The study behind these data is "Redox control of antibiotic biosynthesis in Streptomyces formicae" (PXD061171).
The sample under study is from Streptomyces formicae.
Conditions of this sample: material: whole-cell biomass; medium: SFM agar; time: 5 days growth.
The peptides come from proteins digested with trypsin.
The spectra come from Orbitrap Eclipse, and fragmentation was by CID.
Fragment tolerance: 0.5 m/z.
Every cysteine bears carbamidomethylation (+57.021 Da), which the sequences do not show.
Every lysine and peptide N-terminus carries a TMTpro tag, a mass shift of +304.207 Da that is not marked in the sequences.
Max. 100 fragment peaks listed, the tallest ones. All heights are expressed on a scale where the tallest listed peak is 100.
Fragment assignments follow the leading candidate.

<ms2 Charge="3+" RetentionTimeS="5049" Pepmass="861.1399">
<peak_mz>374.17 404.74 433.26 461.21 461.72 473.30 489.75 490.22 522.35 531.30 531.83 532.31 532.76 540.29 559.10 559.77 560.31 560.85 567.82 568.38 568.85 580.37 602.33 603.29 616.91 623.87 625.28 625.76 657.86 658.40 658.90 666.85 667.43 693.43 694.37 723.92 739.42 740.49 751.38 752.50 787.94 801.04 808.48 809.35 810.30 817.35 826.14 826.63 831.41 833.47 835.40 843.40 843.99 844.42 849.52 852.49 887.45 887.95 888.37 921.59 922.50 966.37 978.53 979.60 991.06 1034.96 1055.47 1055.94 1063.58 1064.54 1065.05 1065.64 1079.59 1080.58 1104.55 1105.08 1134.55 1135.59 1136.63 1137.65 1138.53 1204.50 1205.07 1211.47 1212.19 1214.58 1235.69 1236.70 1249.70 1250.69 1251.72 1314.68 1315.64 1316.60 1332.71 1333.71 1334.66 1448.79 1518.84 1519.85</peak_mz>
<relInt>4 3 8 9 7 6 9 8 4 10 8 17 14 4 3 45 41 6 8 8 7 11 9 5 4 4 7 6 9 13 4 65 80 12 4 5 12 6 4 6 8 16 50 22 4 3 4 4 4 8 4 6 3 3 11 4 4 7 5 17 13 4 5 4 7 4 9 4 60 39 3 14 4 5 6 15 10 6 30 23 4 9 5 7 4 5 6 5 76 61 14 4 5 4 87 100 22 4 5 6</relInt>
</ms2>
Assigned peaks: 374.17 is y_3 +AQR, 473.30 is y_4 +V, 602.33 is y_5 +E, 739.42 is y_6 +H, 852.49 is y_7 +L, 1063.58 is y_9 +PN, 532.31 is y_9(2+), 1134.55 is y_10 +A, 567.82 is y_10(2+), 1235.69 is y_11 +T, 1332.71 is y_12 +P, 666.85 is y_12(2+), 887.45 is y_17(2+), 433.26 is b_1 +Q, 580.37 is b_2 +F, 693.43 is b_3 +L, 921.59 is b_5 +DI, 978.53 is b_6 +G, 489.75 is b_6(2+), 1079.59 is b_7 +T, 1136.63 is b_8 +G, 1249.70 is b_9 +L, 1518.84 is b_12 +PTA, 1055.47 is b_17(2+), 1105.08 is b_18(2+) +V, 1204.50 is b_20(2+) +AQ, 1314.68 is y_12-H2O, 657.86 is y_12-H2O(2+), 808.48 is b_4 or b_13(2+), 603.29 is y_5 M+1, 694.37 is b_3 M+1, 740.49 is y_6 M+1, 1064.54 is y_9 M+1, 1135.59 is y_10 M+1, 1137.65 is b_8 M+1, 1236.70 is y_11 M+1, 1250.69 is b_9 M+1
Best candidate: QFLDIGTGLPTAPNLHEVAQR
Match confidence: 99%
Formula: C109[13C]7H186N30[15N]2O34
Calculated mass: 2580.3985 Da
Precursor mass error: -0.2 ppm
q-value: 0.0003
Source protein: SAM-dependent methyltransferase (KY5_6599, A0A291QJC2)
Species: Streptomyces formicae
Precursor neutral mass: 2580.398 Da